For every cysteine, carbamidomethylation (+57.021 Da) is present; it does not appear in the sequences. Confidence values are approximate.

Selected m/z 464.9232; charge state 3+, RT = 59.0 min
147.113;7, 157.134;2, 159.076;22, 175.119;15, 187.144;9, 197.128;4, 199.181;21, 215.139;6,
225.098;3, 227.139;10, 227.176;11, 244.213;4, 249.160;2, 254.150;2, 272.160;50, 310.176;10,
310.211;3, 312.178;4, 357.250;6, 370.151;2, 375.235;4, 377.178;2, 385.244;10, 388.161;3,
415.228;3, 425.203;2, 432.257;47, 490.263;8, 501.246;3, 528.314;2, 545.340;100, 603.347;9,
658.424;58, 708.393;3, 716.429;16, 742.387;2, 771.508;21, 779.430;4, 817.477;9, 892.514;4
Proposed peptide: IYSHLAGIIDYK
ID confidence: 0.90
Could also be: none
PTMs: none; Elemental formula: C66H101N15O18; Theoretical neutral mass: 1391.7449 Da; Share of listed intensity explained: 7%; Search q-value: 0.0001; Observed mass: 1391.748 Da
Fragment ions: 310.176 -> y2, 147.113 -> y1, 779.430 -> y7, 892.514 -> y8, 708.393 -> y6, 501.246 -> b4, 425.203 -> y3, 249.160 -> a2, 742.387 -> b7
Further peaks fit a co-eluting peptide: SALIIGSIR (2+, m/z 465.29): 159.076 -> b2, 175.119 -> y1, 272.160 -> b3, 375.235 -> y3, 385.244 -> b4, 432.257 -> y4, 545.340 -> y5, 658.424 -> y6, 771.508 -> y7

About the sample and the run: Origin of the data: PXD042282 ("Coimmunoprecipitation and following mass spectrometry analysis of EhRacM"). This sample is of Entamoeba histolytica HM-1:IMSS origin. Conditions of this sample: strain: HM-1:IMSS; material: trophozoites; genotype: empty vector (pEhEx-HA mock); treatment: DSP crosslinking; medium: BIS medium; extract: anti-HA co-immunoprecipitation eluate. enzyme=trypsin. Data were collected on Orbitrap Fusion Lumos.